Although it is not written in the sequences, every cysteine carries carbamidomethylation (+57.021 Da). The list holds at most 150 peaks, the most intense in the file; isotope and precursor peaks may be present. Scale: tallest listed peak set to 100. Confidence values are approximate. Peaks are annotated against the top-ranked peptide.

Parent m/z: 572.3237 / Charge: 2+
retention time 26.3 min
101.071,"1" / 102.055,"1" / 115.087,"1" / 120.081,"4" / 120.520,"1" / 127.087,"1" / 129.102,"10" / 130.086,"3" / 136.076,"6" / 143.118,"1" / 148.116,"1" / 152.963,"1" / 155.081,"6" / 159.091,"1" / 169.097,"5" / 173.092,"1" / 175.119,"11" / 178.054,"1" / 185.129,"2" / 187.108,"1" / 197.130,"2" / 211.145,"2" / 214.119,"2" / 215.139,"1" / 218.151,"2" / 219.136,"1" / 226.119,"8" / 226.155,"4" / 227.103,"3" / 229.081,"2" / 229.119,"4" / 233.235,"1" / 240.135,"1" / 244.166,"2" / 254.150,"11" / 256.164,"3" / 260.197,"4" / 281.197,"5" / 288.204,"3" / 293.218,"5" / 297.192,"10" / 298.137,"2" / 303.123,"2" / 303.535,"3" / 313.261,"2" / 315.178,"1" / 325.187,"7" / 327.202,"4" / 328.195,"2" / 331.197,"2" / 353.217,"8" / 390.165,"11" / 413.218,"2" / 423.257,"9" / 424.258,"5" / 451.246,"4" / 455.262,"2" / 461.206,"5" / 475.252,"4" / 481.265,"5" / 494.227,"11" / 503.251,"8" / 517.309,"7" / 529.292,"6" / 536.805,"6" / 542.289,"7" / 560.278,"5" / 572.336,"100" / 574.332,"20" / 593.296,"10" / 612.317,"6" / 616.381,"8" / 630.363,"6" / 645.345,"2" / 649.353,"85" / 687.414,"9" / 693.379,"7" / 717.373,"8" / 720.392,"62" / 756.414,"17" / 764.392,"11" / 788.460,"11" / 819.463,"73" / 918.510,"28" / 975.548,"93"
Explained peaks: 260.197 -> y2 +LK, 423.257 -> y3 +Y, 649.353 -> y5 +PE, 720.392 -> y6 +A, 819.463 -> y7 +V, 975.548 -> y9 +GV, 536.805 -> y10^2 +P, 169.097 -> b2 +AP, 226.119 -> b3 +G, 325.187 -> b4 +V, 129.102 -> y1-H2O, 130.086 -> y1-NH3, 574.332 -> b7-H2O, 297.192 -> a4, 127.087 -> internal PG-CO, 155.081 -> internal PG, 227.103 -> internal PE, 254.150 -> internal PGV, 256.164 -> internal GVV, 298.137 -> internal APE, 327.202 -> internal GVVA, 353.217 -> internal PGVV, 390.165 -> internal PEY, 424.258 -> internal PGVVA, 461.206 -> internal APEY, 503.251 -> internal PEYL, 102.055 -> E immonium, 136.076 -> Y immonium
Best hit: APGVVAPEYLK
Reliability: 0.99
Formula: C54H86N12O15 | Theoretical neutral mass: 1142.6336 Da | Precursor error: -0.6 ppm | Matched intensity: 57% | Cleavages seen: 8 of 10 | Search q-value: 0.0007 | Precursor neutral mass: 1142.633 Da

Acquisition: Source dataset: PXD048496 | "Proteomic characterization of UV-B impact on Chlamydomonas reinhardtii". Species sampled: Chlamydomonas reinhardtii. Sample details: material: cells, membrane-enriched pellet; treatment: control (UV-B blocked); time: 16 h; medium: High Salt Medium. The protease here was trypsin. The measurements were made on Q Exactive HF.